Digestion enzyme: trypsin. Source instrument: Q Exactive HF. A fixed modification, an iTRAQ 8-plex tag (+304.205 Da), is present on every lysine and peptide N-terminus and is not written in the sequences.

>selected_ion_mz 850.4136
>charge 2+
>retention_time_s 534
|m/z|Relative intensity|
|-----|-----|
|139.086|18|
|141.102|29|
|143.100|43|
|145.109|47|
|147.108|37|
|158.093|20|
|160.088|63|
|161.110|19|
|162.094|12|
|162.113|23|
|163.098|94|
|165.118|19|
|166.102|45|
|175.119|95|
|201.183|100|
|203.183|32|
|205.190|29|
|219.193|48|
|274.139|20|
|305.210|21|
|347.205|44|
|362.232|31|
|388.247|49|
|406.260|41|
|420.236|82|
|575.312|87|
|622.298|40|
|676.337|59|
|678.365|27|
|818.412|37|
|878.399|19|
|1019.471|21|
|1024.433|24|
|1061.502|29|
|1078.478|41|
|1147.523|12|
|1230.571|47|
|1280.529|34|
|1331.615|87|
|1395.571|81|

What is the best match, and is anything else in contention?
TM(ox)QNTNDVETAR (firm, 99%)

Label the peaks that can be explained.
y(1) at 175.119, y(3) at 347.205, y(5) at 575.312, y(9) at 1019.471, y(10) at 1147.523, b(1) at 406.260, y(1)-NH3 at 158.093, y(11)-CH4SO at 1230.571, precursor-CH4SO 2+ at 818.412, tag ion at 305.210
Likely co-fragmented peptide: DSDAESDAGGATSGR/2 at m/z 850.38, with b(3) at 622.298, y(8) at 676.337, y(10) at 878.399, b(7) at 1024.433, y(12) at 1078.478, y(14) at 1280.529